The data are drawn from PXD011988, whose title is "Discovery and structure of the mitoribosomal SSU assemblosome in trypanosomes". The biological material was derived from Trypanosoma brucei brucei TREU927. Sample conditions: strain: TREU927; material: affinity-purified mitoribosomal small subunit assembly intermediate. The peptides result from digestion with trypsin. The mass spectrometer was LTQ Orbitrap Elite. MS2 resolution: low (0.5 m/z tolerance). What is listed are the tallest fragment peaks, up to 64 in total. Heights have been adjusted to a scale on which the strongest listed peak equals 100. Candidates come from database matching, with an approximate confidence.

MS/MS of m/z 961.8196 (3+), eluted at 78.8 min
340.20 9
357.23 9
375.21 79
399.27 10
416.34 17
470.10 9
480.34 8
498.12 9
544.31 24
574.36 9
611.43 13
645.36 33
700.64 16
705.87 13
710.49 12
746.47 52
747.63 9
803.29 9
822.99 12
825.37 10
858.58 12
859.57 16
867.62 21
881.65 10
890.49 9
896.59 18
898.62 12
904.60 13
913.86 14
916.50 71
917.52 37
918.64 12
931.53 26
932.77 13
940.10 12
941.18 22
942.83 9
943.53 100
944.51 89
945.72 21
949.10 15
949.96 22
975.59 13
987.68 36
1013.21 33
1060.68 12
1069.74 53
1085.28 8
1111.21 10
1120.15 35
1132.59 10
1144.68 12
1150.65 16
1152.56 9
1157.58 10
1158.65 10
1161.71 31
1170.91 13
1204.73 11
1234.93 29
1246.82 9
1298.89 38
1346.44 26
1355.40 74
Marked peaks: 399.27 is y3-NH3 | 416.34 is y3 | 544.31 is y4 | 611.43 is y11^2+ | 645.36 is y5 | 746.47 is y6 | 747.63 is y6 13C | 822.99 is b16-H2O^2+ | 858.58 is b17-H2O^2+ | 859.57 is y7 | 867.62 is b17^2+ | 898.62 is b9 or y8-H2O | 916.50 is y8 | 917.52 is y8 13C | 940.10 is b18-H2O^2+ | 949.10 is b18^2+ | 975.59 is b19-H2O^2+ | 987.68 is y9 | 1013.21 is b20^2+ | 1060.68 is b21-H2O^2+ | 1069.74 is b21^2+ | 1111.21 is b22-H2O^2+ | 1120.15 is b22^2+ | 1150.65 is y10 | 1158.65 is b11 | 1161.71 is b23-H2O^2+ | 1170.91 is b23^2+ | 1234.93 is b24^2+ | 1298.89 is b25^2+ | 1355.40 is b26^2+
Suggested sequence: GSTLFALAHLFGC[+57.0215]TDAAYAGLTTQQLR (prob. 0.99)
Formula: C128H199N35O39S | Calculated mass: 2882.4385 Da | Precursor mass error: -0.5 ppm | Explained intensity: 54% | Bond coverage: 12 of 26 | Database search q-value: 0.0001 | Source protein: Uncharacterized protein (Tb07.27E10.570, Q57ZG1) | Position in protein: 1019-1045 | Organism: Trypanosoma brucei | Order not fixed by the main ion series: G1-F11, G12-A16